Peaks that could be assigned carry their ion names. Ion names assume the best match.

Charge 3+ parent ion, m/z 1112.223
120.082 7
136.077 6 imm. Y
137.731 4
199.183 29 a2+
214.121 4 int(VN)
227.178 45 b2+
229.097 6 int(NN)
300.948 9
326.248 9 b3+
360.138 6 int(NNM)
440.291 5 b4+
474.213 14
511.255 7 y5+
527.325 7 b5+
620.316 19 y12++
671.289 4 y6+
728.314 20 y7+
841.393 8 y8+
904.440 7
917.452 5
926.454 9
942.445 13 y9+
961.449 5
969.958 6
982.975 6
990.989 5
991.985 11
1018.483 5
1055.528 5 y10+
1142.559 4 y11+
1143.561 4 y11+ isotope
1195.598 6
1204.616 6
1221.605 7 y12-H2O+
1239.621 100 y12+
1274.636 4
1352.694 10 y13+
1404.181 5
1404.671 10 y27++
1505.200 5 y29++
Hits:
#1 ILVNSPTAQGGIGDLYNNMIPSLTLGC[Carbamidomethyl]GSYGK and an aluminium ion in place of three protons (+23.958 Da), position not fixed by the fragments	40%
#2 anything else	60%

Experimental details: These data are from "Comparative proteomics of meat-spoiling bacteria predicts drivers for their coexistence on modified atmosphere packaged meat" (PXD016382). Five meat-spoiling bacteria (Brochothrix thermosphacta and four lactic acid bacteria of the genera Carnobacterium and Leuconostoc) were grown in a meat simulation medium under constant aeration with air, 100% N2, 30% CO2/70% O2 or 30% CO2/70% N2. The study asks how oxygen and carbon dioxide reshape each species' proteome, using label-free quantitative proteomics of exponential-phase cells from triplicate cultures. Recorded for this sample: material: bacterial cells; medium: meat simulation medium; time: exponential growth phase. The proteins had been digested by trypsin. Fragmentation by HCD; spectra measured on Q Exactive HF-X.